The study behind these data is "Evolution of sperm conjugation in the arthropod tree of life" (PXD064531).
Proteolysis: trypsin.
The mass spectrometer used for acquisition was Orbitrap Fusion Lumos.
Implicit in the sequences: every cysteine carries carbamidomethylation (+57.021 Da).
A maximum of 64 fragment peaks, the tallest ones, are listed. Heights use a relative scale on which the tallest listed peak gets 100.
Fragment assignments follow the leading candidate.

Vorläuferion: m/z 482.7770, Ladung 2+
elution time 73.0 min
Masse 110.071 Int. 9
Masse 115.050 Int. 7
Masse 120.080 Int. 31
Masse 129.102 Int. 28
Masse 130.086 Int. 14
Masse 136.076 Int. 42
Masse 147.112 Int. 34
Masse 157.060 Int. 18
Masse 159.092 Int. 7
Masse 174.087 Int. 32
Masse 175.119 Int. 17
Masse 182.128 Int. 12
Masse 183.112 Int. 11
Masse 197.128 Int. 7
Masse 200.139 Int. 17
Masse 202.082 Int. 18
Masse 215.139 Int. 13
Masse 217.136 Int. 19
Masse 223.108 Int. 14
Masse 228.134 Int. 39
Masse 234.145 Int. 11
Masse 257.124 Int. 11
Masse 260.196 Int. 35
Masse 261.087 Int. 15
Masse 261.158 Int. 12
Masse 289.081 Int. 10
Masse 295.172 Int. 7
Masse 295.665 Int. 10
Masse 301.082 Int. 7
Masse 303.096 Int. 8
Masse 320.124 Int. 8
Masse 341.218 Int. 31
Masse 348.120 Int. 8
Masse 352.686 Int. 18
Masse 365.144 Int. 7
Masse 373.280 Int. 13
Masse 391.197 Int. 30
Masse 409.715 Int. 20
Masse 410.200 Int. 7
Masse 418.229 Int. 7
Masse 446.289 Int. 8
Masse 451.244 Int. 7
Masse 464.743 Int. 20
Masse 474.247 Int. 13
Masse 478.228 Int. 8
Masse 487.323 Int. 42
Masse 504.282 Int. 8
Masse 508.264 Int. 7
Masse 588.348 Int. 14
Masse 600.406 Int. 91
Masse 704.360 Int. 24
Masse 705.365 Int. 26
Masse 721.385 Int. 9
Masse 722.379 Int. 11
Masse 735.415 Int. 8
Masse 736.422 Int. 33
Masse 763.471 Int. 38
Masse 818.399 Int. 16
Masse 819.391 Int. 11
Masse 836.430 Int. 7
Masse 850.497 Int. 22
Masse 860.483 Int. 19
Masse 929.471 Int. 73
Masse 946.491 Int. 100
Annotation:
129.10 → y1-H2O
130.09 → y1-NH3
136.08 → Imm-Y
147.11 → y1
174.09 → a2
202.08 → b2
260.20 → y2
341.22 → int. LNI
348.12 → b3-NH3
365.14 → b3
373.28 → y3
391.20 → int. YLN
478.23 → b4
487.32 → y4
504.28 → int. YLNI
600.41 → y5
763.47 → y6
850.50 → y7
Rank 1: NSYLNILK
Confidence: very high, 99%
PTMs: none
Calculated mass: 963.5389 Da
Mass error: +0.5 ppm
Share of listed intensity explained: 39%
Bond coverage: 7 of 7